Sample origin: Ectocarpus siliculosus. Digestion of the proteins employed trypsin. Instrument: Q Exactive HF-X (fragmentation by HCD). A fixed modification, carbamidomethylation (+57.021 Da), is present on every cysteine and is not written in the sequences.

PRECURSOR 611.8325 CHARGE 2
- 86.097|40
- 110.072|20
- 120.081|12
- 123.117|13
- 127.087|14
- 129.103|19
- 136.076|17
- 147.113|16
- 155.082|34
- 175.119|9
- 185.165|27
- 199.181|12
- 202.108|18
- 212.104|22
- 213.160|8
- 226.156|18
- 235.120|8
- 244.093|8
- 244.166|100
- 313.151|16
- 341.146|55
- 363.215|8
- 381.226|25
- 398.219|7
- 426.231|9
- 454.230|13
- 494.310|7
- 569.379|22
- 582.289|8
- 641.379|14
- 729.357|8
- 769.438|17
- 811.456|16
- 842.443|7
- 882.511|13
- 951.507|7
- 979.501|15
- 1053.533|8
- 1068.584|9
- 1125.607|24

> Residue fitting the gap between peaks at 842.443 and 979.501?
The distance between the peaks is 137.058, which fits the residue mass of histidine (H), 137.059.

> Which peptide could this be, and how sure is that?
PGGEIQFLHPK (0.99)

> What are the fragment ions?
147.113 y_1
244.166 y_2
381.226 y_3
494.310 y_4
641.379 y_5
769.438 y_6
1068.584 y_9
1125.607 y_10
155.082 b_2
212.104 b_3
341.146 b_4
454.230 b_5
582.289 b_6
729.357 b_7
842.443 b_8
979.501 b_9
129.103 y_1-H2O
226.156 y_2-H2O
363.215 y_3-H2O
127.087 a_2
313.151 a_4
951.507 a_9
235.120 internal HP
244.093 internal GGE
398.219 internal FLH
86.097 L/I immonium
110.072 H immonium
120.081 F immonium